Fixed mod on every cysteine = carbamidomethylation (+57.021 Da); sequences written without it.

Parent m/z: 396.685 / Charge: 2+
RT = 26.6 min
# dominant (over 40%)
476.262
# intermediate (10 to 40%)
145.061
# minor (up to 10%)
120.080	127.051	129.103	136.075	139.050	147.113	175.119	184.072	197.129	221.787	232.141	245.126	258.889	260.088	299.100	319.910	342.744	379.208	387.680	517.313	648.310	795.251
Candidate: GSGDPFGR (confident)
Molecular formula: C33H49N11O12
Monoisotopic mass: 791.3562 Da
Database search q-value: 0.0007
Source protein: EH domain-binding protein 1-like protein 1 (EHBP1L1, Q8N3D4)
Species: Homo sapiens
Observed mass: 791.355 Da
Order not fixed by the main ion series: G1-S2, G3-D4
Ions assigned:
m/z 175.12: y1
m/z 232.14: y2
m/z 379.21: y3
m/z 476.26: y4
m/z 648.31: y6
m/z 145.06: b2
m/z 127.05: b2-H2O
m/z 184.07: b3-H2O
m/z 299.10: b4-H2O
m/z 387.68: precursor-H2O++
m/z 245.13: int PF
m/z 260.09: int SGD
m/z 120.08: imm(F)

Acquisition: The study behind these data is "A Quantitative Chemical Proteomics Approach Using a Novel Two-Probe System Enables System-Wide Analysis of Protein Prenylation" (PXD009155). The study covers Homo sapiens and Mus musculus. enzyme=trypsin. MS instrument: Q Exactive.